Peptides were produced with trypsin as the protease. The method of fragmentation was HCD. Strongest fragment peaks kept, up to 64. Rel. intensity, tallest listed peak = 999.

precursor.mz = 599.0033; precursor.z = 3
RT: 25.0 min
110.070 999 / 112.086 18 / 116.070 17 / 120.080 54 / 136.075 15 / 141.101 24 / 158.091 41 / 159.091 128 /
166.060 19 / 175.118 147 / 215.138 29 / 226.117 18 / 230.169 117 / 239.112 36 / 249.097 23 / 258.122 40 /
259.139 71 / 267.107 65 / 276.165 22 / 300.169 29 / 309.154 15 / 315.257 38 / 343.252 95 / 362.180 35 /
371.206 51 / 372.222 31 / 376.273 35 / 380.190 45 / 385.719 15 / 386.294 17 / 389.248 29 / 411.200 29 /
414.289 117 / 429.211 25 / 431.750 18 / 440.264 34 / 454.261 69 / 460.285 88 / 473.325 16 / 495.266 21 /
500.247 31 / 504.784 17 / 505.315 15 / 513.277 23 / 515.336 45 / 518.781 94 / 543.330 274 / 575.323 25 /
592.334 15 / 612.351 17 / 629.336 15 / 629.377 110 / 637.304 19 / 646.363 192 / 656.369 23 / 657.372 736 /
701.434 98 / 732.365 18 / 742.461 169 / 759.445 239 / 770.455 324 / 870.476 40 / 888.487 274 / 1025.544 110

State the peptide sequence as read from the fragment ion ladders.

For the precursor at m/z 599.0033 in charge state 3+, the neutral mass is 1793.988 Da.

y series | from C-terminus | start H2O + H+ (19.018):
y1 175.118: +156.100 = R
y2 276.165: +101.047 = T
y3 389.248: +113.083 = L/I
y4 460.285: +71.037 = A
y5 646.363: +186.078 = W
y6 759.445: +113.082 = L/I
y7 888.487: +129.042 = E
y8 1025.544: +137.057 = H
Gap from the last y ion to MH+: 769.45 = unidentified residues

b fragments, read from the N-terminus, starting with one proton (1.007):
b1 343.252: +342.245 = L/I with the terminal +229.16
b2 414.289: +71.037 = A
b3 543.330: +129.041 = E
b4 657.372: +114.042 = N
b5 770.455: +113.083 = L/I

The peptide in the match is [TMT6plex]-LAENIHELWALTR, at 1793.999 Da by calculation. These steps cannot tell L from I.

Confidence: almost certain
Annotated peaks:
mz,ion
110.07,immonium H
657.37,b4
770.46,b5
888.49,y7
543.33,b3
759.45,y6
646.36,y5
742.46,a5
175.12,y1
159.09,immonium W
230.17,cleaved tag
414.29,b2
1025.54,y8
629.38,a4
343.25,b1
518.78,b7++
460.29,y4
259.14,y2-NH3
454.26,b6++
267.11,internal HE
371.21,internal LWA
515.34,a3
380.19,internal IHE
158.09,y1-NH3
870.48,y7-H2O
258.12,internal WA
315.26,a1
239.11,internal HE-CO
362.18,internal IHE-H2O
372.22,y3-NH3
500.25,internal ELWA
389.25,y3
215.14,internal LT
300.17,internal LW
411.20,internal ELW-H2O
429.21,internal ELW
575.32,b8++
249.10,internal HE-H2O
513.28,y8++
276.17,y2
112.09,immonium R-NH3
386.29,a2
629.34,y5-NH3